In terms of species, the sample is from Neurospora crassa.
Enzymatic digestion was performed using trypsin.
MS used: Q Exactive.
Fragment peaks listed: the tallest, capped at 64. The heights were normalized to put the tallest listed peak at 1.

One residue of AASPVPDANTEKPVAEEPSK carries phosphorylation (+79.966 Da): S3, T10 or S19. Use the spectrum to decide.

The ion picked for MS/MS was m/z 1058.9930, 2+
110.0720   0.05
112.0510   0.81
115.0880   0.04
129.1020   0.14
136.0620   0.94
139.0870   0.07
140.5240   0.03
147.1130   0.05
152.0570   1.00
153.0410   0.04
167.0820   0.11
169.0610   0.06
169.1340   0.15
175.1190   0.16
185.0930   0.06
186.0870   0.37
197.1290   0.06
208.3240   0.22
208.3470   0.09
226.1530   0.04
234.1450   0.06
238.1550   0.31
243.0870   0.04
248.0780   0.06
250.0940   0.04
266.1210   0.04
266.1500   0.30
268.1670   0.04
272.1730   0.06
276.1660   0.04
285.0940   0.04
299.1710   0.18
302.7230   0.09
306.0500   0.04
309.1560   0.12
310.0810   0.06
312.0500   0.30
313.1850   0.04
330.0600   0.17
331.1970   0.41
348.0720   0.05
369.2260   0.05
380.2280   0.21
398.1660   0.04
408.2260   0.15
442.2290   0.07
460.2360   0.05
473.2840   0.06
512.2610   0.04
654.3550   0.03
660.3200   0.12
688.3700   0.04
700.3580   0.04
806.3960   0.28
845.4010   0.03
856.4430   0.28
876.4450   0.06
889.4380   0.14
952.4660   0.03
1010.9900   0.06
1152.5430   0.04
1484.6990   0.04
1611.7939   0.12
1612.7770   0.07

What is seen for b3 at 310.0810, y15^2 at 806.3960 and y15 at 1611.7939 fits S3 and does not fit T10. Looking at y3 at 331.1970, y15^2 at 806.3960 and y8 at 856.4430, the match is with S3, not with S19. The answer is S3, corresponding to AAS(+79.97)PVPDANTEKPVAEEPSK.

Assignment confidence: 99%
Assigned peaks: 115.09 (a2), 129.10 (y1-H2O), 147.11 (y1), 234.15 (y2), 268.17 (int(PVA)), 309.16 (b4-H3PO4), 310.08 (b3), 313.19 (y3-H2O), 331.20 (y3), 398.17 (int(PDAN)), 408.23 (b5-H3PO4), 442.23 (y4-H2O), 460.24 (y4), 660.32 (y6), 700.36 (y13^2), 806.40 (y15^2), 856.44 (y8), 1611.79 (y15)